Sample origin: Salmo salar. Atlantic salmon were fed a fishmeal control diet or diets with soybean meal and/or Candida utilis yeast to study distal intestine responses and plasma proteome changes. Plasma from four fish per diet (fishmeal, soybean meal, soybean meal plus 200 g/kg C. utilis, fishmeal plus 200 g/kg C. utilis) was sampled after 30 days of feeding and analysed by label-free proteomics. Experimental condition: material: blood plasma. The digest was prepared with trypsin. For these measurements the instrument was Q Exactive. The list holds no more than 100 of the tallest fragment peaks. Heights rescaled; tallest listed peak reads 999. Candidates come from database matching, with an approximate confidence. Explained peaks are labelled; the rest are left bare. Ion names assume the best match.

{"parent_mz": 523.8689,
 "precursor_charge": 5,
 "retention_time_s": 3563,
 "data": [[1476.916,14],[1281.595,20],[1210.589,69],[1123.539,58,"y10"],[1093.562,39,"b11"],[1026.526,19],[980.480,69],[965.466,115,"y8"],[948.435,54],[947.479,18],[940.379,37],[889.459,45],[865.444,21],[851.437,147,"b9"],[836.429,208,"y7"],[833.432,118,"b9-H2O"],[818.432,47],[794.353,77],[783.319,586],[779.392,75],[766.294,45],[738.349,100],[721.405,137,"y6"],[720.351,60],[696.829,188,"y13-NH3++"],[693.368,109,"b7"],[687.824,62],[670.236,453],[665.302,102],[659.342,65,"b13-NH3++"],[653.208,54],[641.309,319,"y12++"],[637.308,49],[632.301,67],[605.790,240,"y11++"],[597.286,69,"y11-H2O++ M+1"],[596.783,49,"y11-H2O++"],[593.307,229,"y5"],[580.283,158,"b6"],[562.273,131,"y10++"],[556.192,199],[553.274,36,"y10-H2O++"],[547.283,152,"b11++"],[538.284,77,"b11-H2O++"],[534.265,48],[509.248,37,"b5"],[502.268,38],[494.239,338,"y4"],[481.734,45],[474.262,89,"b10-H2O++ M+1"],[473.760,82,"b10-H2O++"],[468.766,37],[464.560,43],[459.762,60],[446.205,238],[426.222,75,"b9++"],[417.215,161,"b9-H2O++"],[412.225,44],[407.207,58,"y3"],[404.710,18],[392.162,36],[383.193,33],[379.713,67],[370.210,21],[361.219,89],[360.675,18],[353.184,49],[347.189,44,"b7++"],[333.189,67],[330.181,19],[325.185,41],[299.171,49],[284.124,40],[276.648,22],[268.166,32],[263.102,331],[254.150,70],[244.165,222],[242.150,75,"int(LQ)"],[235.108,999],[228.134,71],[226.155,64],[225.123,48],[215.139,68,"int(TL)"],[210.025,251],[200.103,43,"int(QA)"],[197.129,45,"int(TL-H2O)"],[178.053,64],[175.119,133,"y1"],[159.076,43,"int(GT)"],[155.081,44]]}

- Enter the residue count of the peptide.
  The peptide has 25 residues.

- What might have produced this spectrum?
  1. HKGDAAIGTLELQASGTEDKVSMTR 0.99

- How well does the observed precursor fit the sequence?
  The theoretical m/z is 523.8677, which gives an error of +2.3 ppm.

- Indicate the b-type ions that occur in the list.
  b5, b6, b7, b9 and b11.

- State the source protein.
  Protein AMBP (LOC100136563, A0A1S3LTN7), residues 58 to 82 (not unique: other genes encoding it, 1).

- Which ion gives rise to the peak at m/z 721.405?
  m/z 721.405, ion y6, the last 6 residues (KVSMTR), charge 1+.